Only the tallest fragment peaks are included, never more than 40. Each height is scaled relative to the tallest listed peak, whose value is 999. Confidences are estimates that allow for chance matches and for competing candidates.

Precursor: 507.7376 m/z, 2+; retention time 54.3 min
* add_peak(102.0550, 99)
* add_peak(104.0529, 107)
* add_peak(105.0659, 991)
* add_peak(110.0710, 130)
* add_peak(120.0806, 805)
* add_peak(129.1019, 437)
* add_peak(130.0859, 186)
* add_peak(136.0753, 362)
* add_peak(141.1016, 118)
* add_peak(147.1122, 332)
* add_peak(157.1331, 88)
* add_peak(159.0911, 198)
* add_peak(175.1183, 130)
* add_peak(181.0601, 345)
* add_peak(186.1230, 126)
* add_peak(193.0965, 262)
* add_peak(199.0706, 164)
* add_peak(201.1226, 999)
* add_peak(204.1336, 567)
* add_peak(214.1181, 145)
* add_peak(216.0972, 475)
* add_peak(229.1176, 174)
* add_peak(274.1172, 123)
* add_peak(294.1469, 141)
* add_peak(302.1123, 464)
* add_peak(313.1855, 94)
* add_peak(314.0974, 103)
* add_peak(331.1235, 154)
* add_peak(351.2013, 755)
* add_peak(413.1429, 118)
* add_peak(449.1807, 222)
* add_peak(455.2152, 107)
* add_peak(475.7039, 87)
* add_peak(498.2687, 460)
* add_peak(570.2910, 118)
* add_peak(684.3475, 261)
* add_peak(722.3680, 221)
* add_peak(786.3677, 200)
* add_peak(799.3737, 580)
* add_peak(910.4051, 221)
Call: SQDWFFGK, 0.99
Molecular formula: C49H63N11O13; Theoretical neutral mass: 1013.4607 Da; Precursor error: -0.0 ppm; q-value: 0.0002; From protein: Tyrosine-protein kinase (LOC116293579, A0A6P8HPA2); Precursor neutral mass: 1013.461 Da; Stretches of unproven order: S1-Q2
Identified fragments:
* add_peak(102.0550, 99) (n/a)
* add_peak(104.0529, 107) (n/a)
* add_peak(105.0659, 991) (n/a)
* add_peak(110.0710, 130) (n/a)
* add_peak(120.0806, 805) (immonium F)
* add_peak(129.1019, 437) (y(1)-H2O)
* add_peak(130.0859, 186) (y(1)-NH3)
* add_peak(136.0753, 362) (n/a)
* add_peak(141.1016, 118) (n/a)
* add_peak(147.1122, 332) (y(1))
* add_peak(157.1331, 88) (n/a)
* add_peak(159.0911, 198) (immonium W)
* add_peak(175.1183, 130) (n/a)
* add_peak(181.0601, 345) (n/a)
* add_peak(186.1230, 126) (y(2)-H2O)
* add_peak(193.0965, 262) (n/a)
* add_peak(199.0706, 164) (b(2)-NH3)
* add_peak(201.1226, 999) (n/a)
* add_peak(204.1336, 567) (y(2))
* add_peak(214.1181, 145) (n/a)
* add_peak(216.0972, 475) (b(2))
* add_peak(229.1176, 174) (n/a)
* add_peak(274.1172, 123) (internal DW-CO)
* add_peak(294.1469, 141) (n/a)
* add_peak(302.1123, 464) (internal DW)
* add_peak(313.1855, 94) (n/a)
* add_peak(314.0974, 103) (b(3)-NH3)
* add_peak(331.1235, 154) (b(3))
* add_peak(351.2013, 755) (y(3))
* add_peak(413.1429, 118) (n/a)
* add_peak(449.1807, 222) (internal DWF)
* add_peak(455.2152, 107) (y(7)-H2O(2+))
* add_peak(475.7039, 87) (n/a)
* add_peak(498.2687, 460) (y(4))
* add_peak(570.2910, 118) (n/a)
* add_peak(684.3475, 261) (y(5))
* add_peak(722.3680, 221) (n/a)
* add_peak(786.3677, 200) (n/a)
* add_peak(799.3737, 580) (y(6))
* add_peak(910.4051, 221) (y(7)-NH3)

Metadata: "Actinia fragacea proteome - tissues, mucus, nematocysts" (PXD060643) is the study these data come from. Biological source: Actinia fragacea. Sample conditions: material: nematocysts; extract: SDT buffer protein extract, trypsin digest. The proteins had been digested by trypsin. Mass spectrometer used: Q Exactive HF.